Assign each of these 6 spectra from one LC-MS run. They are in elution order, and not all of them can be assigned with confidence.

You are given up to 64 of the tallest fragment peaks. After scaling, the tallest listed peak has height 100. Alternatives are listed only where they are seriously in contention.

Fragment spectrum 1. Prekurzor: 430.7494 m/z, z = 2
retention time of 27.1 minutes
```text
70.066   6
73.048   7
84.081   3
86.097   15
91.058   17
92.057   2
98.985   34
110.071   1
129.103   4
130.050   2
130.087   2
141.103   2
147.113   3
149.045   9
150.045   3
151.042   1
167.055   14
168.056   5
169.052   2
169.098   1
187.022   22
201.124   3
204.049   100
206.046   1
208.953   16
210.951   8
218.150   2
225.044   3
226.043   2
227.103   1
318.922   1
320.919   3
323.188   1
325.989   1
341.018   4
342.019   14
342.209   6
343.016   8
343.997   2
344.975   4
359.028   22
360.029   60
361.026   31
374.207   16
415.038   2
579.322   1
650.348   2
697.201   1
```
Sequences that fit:
#1 IPAM[+15.9949]TIAK	highly likely, 85%
#2 none of these	less likely, 15%
Monoisotopic mass: 859.4837 Da; Matched intensity: 14%; Residues the ladder does not order: M4-I6
Assignments:
374.207  y7^2+
86.097  immonium L/I
70.066  immonium P
342.209  y7-64^2+
129.103  y1-18
147.113  y1
84.081  immonium K-17
201.124  y2-17
218.150  y2
130.087  y1-17
650.348  y6
579.322  y5

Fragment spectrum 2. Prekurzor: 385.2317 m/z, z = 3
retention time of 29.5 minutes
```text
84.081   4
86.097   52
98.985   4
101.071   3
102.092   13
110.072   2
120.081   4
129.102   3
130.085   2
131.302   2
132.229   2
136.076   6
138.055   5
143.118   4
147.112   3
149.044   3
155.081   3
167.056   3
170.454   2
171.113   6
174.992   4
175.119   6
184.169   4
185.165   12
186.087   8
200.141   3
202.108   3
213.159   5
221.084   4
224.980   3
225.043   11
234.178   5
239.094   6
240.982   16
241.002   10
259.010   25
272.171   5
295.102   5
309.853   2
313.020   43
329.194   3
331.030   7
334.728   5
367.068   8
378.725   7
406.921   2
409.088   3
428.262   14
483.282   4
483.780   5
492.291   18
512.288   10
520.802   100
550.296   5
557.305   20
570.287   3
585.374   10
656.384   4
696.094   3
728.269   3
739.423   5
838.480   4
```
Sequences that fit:
#1 LGQVTLRNPR	highly likely, 95%
Monoisotopic mass: 1152.6727 Da; Matched intensity: 45%; Residues the ladder does not order: T5-N8
Assignments:
520.802  y9^2+
86.097  immonium L/I
492.291  y8^2+
428.262  y7^2+
512.288  y9-17^2+
186.087  internal-GQ
378.725  y6^2+
175.119  y1
171.113  b2
272.171  y2
483.780  y8-17^2+
739.423  y6-17
483.282  y8-18^2+
143.118  a2
101.071  immonium Q

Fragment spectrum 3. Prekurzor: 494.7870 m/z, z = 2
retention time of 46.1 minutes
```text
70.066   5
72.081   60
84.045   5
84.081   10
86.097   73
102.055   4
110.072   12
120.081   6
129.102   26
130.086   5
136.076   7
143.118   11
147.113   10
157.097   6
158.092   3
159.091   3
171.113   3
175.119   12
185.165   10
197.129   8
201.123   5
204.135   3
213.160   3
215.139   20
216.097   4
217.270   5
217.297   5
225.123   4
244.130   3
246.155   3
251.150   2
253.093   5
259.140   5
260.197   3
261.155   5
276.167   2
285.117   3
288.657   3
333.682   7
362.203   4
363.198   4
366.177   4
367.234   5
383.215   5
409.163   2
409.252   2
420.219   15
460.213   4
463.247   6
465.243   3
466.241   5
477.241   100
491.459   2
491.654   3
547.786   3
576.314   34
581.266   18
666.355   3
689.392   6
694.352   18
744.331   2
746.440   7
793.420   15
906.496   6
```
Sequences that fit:
#1 EIGILTTNK	highly likely, 85%
#2 none of these	less likely, 15%
Monoisotopic mass: 987.5601 Da; Matched intensity: 28%; Residues the ladder does not order: E1-I2, G3-L5
Assignments:
86.097  immonium L/I
129.102  y1-18
215.139  a2
147.113  y1
84.081  immonium K-17
746.440  y7
463.247  y4
84.045  immonium E-18
130.086  y1-17
261.155  y2
225.123  b2-18
362.203  y3
102.055  a1
244.130  y2-17
Likely co-fragmented peptide: SQIHDIVLVGGSTR, 3+, precursor 494.61. Ions: y1 175.119, b2 216.097, y2 276.167, y3 363.198, y4 420.219, b4 466.241, y5 477.241, b5 581.266, y7 689.392, b6 694.352, b7 793.420

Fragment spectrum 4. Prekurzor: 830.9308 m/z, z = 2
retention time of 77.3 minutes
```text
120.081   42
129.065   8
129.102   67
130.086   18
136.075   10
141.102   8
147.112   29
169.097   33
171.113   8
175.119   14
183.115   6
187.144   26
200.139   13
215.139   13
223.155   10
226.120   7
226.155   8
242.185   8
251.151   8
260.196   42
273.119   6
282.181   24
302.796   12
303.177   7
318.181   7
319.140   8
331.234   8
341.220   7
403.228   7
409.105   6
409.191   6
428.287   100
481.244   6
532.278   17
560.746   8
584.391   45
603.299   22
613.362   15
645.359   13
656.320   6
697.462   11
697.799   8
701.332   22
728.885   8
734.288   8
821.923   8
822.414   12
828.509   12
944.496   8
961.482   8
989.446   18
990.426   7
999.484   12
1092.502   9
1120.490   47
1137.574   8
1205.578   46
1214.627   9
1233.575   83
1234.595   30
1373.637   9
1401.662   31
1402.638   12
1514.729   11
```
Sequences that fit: no reliable match

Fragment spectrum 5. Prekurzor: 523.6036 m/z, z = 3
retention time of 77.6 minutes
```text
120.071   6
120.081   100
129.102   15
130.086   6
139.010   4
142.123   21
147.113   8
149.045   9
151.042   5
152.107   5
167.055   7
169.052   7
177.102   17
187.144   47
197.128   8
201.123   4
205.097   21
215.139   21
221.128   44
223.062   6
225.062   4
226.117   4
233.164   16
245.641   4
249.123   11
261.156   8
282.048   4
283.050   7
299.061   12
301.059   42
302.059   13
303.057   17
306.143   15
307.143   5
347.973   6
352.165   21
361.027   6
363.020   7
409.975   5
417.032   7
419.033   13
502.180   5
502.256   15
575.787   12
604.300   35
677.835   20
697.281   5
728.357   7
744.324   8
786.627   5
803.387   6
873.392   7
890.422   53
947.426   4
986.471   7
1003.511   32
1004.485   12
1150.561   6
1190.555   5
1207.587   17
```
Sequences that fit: no confident match

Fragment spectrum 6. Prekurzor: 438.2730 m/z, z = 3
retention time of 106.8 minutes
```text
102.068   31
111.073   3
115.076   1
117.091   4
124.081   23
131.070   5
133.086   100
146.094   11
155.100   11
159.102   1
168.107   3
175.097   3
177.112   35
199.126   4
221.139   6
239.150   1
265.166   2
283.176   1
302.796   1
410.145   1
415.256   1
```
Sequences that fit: unidentified

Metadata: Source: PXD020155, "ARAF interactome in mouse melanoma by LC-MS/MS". Species sampled: Mus musculus. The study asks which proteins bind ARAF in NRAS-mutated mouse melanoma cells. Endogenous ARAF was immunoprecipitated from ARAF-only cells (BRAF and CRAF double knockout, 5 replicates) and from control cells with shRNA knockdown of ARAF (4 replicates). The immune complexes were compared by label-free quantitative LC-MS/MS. Experimental condition: strain: NRAS-mutated mouse melanoma cells; material: cultured melanoma cells; medium: HAM F-12 with 10% fetal bovine serum; extract: anti-ARAF immunoprecipitation, on-bead tryptic digest. The digestion used trypsin. The mass spectrometer used was Q Exactive HF-X, with HCD as the fragmentation method.